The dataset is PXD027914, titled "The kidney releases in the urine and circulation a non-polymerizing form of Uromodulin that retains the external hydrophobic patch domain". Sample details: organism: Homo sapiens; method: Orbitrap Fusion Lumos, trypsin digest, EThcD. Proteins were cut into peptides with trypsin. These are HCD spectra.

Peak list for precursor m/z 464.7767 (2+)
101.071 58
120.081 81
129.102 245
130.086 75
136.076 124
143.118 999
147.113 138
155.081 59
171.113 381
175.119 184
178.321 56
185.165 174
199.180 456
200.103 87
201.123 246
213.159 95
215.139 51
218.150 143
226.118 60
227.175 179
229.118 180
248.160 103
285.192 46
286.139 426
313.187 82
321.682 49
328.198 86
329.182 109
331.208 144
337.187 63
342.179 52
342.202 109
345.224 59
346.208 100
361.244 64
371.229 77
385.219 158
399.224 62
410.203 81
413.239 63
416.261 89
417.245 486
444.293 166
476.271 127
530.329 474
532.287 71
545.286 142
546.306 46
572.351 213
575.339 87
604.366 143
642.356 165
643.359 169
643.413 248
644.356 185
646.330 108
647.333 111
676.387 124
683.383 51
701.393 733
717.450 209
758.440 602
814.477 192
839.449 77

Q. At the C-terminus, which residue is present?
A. K = lysine.

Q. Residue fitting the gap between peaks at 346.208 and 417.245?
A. A gap of 71.037 fits alanine (A), residue mass 71.037.

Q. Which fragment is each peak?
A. 147.113 -> y1, 218.150 -> y2, 346.208 -> y3, 417.245 -> y4, 530.329 -> y5, 643.413 -> y6, 758.440 -> y7, 171.113 -> b2, 286.139 -> b3, 399.224 -> b4, 129.102 -> y1-H2O, 130.086 -> y1-NH3, 201.123 -> y2-NH3, 328.198 -> y3-H2O, 329.182 -> y3-NH3, 143.118 -> a2, 371.229 -> a4, 199.180 -> int. LI-CO, 227.175 -> int. LI, 229.118 -> int. LD, 342.202 -> int. LDL, 413.239 -> int. DLIA, 101.071 -> immonium Q

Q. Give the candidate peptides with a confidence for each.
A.
  GLDLIAQAK (prob. 99%)
Further peaks fit a co-eluting peptide: QALDKYTVDLTK, charge 3, m/z 465.59; its peaks: 200.103 -> b2, 248.160 -> y2, 313.187 -> b3, 361.244 -> y3, 476.271 -> y4, 575.339 -> y5, 676.387 -> y6, 839.449 -> y7